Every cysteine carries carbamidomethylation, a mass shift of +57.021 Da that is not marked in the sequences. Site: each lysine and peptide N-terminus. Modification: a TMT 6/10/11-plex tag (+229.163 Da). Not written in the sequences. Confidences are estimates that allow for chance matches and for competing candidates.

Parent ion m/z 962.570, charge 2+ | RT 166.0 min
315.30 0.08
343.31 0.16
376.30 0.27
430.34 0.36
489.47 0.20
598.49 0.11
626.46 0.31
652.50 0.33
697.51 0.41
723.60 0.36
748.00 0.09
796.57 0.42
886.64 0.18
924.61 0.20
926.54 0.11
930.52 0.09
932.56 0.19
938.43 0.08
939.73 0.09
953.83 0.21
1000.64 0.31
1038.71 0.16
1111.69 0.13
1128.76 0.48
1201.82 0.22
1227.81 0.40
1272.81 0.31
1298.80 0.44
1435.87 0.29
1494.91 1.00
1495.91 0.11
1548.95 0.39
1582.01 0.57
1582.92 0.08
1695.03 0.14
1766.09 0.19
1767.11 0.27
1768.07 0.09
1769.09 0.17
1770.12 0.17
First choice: LSPVAVQNYAYLK 0.99
Mods: only the fixed ones | Formula: C85[13C]8H148N18[15N]2O23 | Calculated monoisotopic mass: 1923.1235 Da | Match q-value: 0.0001 | Protein: T-complex protein 11-like protein 1 (TCP11L1, Q9NUJ3) | Location: 299-311 | Taxon: Homo sapiens | Precursor neutral mass: 1923.125 Da
Fragment assignments:
315.30 0.08 a1
343.31 0.16 b1
376.30 0.27 y1
430.34 0.36 b2
489.47 0.20 y2
598.49 0.11 a4
626.46 0.31 b4
652.50 0.33 y3
697.51 0.41 b5
723.60 0.36 y4
748.00 0.09 y11²⁺
796.57 0.42 b6
886.64 0.18 y5
924.61 0.20 b7
926.54 0.11 none
930.52 0.09 none
932.56 0.19 none
938.43 0.08 none
939.73 0.09 none
953.83 0.21 p-H2O²⁺
1000.64 0.31 y6
1038.71 0.16 b8
1111.69 0.13 y7-NH3
1128.76 0.48 y7
1201.82 0.22 b9
1227.81 0.40 y8
1272.81 0.31 b10
1298.80 0.44 y9
1435.87 0.29 b11
1494.91 1.00 y11
1495.91 0.11 y11+i
1548.95 0.39 b12
1582.01 0.57 y12
1582.92 0.08 y12+i
1695.03 0.14 none
1766.09 0.19 none
1767.11 0.27 none
1768.07 0.09 none
1769.09 0.17 none
1770.12 0.17 none

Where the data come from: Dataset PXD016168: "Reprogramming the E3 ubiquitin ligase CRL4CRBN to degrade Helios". Sample from Homo sapiens. Sample details: run type: fraction series; strain: Jurkat; material: cells; health: T-cell acute lymphoblastic leukemia cell line; time: 4 hours; tmt channels: vehicle (DMSO) x3, ALV1 1 µM, ALV2 1 µM; fraction: 21. The protease used was trypsin. Spectra were recorded on Orbitrap Fusion Lumos using CID fragmentation. Fragment tolerance: 0.5 m/z.